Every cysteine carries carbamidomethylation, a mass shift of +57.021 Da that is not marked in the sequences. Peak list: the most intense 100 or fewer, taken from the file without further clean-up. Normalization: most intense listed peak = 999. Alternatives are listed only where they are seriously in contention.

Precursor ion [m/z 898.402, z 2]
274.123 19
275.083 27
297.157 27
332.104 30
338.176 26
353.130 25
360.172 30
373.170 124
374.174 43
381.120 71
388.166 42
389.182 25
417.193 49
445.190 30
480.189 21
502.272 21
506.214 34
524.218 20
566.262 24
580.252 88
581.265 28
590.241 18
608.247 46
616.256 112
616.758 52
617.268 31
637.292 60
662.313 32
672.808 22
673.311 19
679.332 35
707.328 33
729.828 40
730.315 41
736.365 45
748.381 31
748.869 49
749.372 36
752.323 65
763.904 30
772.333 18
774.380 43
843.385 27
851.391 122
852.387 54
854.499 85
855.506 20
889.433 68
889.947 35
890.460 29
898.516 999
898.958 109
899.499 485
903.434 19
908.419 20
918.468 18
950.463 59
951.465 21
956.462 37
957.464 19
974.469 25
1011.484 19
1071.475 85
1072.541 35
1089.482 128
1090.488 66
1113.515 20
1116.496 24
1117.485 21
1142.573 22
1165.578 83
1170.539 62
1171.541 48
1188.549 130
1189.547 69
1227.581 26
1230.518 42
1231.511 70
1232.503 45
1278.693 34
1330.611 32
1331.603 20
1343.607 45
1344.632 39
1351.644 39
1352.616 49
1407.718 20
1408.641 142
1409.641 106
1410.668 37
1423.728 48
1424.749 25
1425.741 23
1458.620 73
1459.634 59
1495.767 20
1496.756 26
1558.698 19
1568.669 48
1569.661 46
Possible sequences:
1) GGICGYVDAEHALDVGY | 0.99
PTMs: only the fixed ones; Share of listed intensity explained: 31%; Observed mass: 1794.789 Da; Specificity: one end was not made by the enzyme; Residues whose order the peaks leave open: G1-I3, V15-Y17
Ion assignments: y3 338.176, a4 360.172, internal CGY 381.120, b4 388.166, a5 417.193, b5 445.190, internal CGYV 480.189, b11++ 580.252, b6-H2O 590.241, b6 608.247, b7 707.328, b14++ 729.828, y7 774.380, y8 903.434, y9-H2O 956.462, y9-H2O M+1 957.464, y9 974.469, y10-H2O 1071.475, y10 1089.482, y10 M+1 1090.488, y11-H2O 1170.539, y11-H2O M+1 1171.541, y11 1188.549, y11 M+1 1189.547, b12 1230.518, b13 1343.607, y12 1351.644, y13 1408.641, y13 M+1 1409.641, b14 1458.620, b14 M+1 1459.634, y14 1568.669, y14 M+1 1569.661

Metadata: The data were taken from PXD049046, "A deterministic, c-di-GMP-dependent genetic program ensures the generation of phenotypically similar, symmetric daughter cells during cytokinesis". Biological source: Myxococcus xanthus. enzyme=trypsin. Fragmentation by HCD; spectra measured on Orbitrap Exploris 480.